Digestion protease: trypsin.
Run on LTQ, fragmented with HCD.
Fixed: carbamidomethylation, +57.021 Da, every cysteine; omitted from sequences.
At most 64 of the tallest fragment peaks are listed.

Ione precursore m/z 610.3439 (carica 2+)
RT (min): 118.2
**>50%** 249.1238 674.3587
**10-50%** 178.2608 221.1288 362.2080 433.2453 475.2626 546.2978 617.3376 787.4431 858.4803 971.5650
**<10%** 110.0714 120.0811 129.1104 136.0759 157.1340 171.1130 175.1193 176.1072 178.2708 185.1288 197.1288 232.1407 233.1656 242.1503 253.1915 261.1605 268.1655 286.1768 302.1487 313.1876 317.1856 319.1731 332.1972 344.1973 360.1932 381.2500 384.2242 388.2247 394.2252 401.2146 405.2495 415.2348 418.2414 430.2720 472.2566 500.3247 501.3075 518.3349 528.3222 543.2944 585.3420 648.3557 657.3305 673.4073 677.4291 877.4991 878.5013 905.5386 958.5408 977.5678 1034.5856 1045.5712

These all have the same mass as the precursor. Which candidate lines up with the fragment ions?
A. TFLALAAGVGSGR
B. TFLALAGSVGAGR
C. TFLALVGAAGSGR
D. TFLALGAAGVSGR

D, peptide TFLALGAAGVSGR.

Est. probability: 99%
Peak labels: 120.0811 Imm-F | 157.1340 LA-CO internal | 171.1130 LG internal | 175.1193 y1 | 185.1288 LA internal | 221.1288 a2 | 232.1407 y2 | 233.1656 FL-CO internal | 242.1503 ALG internal | 249.1238 b2 | 261.1605 FL internal | 302.1487 y3-NH3 | 313.1876 ALGA internal | 319.1731 y3 | 332.1972 FLA internal | 344.1973 b3-H2O | 362.2080 b3 | 394.2252 y9(2+) | 401.2146 y4-NH3 | 405.2495 a4 | 415.2348 b4-H2O | 418.2414 y4 | 433.2453 b4 | 475.2626 y5 | 528.3222 b5-H2O | 546.2978 y6 | 585.3420 b6-H2O | 617.3376 y7 | 657.3305 y8-NH3 | 674.3587 y8 | 787.4431 y9 | 858.4803 y10 | 971.5650 y11 | 1045.5712 b12